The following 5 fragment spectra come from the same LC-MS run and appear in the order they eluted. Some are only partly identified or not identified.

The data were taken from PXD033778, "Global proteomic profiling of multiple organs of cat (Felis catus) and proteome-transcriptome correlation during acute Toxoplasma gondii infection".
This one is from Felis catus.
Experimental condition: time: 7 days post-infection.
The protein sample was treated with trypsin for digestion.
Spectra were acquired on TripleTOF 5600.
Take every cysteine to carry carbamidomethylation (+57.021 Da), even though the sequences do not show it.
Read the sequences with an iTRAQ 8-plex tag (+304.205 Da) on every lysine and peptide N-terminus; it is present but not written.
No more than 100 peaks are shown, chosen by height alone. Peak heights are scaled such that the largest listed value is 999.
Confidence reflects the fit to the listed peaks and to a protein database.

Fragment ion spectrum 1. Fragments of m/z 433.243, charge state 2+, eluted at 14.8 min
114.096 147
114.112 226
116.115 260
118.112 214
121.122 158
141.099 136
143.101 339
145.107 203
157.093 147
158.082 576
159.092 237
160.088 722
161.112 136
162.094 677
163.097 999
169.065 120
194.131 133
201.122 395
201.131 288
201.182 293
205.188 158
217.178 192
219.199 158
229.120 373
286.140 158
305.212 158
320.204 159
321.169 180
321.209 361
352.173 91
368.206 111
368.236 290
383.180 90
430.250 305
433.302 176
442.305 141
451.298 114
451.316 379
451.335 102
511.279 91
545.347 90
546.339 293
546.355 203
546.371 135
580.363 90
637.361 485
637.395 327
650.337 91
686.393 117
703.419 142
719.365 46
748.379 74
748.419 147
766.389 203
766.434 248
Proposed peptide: no reliable match
Observed mass: 864.471 Da

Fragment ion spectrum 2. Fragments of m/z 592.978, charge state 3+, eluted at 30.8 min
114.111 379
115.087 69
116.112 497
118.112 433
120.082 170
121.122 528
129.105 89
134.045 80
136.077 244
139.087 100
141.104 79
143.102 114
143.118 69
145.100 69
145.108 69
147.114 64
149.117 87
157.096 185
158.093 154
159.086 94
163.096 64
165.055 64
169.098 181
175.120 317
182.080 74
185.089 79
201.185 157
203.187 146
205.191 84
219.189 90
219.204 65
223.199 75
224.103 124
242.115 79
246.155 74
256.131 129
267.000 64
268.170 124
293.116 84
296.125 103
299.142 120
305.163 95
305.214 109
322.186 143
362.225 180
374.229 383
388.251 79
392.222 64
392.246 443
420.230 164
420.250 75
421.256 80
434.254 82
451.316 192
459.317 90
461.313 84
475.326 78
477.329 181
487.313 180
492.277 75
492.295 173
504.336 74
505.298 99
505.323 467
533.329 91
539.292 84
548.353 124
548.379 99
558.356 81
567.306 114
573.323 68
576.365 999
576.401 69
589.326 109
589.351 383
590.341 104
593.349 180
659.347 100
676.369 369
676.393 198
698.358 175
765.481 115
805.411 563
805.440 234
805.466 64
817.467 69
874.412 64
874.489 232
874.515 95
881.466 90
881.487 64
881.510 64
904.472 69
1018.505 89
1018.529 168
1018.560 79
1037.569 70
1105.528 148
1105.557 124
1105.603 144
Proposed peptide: unknown
Observed mass: 1775.912 Da

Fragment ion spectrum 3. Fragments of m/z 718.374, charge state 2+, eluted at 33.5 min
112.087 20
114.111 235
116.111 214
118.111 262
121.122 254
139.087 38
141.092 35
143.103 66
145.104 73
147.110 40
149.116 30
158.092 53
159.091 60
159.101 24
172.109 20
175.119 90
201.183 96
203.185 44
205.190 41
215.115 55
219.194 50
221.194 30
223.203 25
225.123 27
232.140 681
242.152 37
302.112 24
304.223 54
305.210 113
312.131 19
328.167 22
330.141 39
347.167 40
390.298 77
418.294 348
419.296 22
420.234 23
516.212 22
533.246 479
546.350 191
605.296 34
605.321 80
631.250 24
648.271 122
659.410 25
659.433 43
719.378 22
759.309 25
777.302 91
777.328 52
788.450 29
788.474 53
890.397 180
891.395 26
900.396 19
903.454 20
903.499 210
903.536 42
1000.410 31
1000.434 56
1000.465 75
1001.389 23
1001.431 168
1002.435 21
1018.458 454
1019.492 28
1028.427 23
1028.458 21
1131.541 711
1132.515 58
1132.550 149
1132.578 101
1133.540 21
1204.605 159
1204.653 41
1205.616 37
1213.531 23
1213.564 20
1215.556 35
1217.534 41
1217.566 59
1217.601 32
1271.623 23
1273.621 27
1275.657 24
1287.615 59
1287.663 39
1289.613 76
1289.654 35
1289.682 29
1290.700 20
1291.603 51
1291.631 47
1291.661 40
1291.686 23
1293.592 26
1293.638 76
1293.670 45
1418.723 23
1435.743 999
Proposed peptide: no confident match
Observed mass: 1434.733 Da

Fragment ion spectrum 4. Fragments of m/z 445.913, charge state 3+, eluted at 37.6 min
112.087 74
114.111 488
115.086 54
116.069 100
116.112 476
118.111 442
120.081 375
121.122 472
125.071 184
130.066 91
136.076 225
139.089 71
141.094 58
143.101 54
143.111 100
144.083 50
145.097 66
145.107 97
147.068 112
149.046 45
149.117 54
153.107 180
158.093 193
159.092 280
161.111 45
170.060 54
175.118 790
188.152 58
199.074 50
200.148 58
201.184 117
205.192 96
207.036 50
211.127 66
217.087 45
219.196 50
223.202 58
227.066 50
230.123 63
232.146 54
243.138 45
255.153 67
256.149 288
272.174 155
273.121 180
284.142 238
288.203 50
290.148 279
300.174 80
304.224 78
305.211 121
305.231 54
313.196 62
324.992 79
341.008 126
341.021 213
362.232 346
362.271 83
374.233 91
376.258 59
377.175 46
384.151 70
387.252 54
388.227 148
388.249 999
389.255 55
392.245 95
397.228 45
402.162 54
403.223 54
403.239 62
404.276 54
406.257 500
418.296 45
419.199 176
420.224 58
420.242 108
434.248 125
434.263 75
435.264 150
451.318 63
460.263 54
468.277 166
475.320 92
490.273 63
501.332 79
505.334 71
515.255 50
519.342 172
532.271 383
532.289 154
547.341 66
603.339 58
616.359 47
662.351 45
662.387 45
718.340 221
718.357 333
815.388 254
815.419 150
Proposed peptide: none found
Observed mass: 1334.717 Da

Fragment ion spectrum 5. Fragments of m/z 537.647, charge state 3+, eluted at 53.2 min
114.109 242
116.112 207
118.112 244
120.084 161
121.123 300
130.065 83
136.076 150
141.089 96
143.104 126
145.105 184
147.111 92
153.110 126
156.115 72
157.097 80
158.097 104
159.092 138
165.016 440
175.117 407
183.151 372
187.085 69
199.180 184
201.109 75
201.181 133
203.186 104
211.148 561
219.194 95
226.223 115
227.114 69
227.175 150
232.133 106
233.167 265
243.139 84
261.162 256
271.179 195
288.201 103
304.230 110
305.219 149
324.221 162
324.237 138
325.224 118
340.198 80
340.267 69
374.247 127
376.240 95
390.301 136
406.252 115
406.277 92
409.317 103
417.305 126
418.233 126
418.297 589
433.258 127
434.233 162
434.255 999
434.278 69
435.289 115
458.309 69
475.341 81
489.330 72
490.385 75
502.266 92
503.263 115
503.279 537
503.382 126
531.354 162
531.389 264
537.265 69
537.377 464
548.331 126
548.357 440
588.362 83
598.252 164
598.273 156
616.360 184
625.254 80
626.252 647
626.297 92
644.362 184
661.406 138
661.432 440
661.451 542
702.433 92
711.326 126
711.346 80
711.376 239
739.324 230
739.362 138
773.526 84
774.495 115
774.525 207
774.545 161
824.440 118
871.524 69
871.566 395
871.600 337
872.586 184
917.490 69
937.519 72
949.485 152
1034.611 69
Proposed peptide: unassigned
Observed mass: 1609.919 Da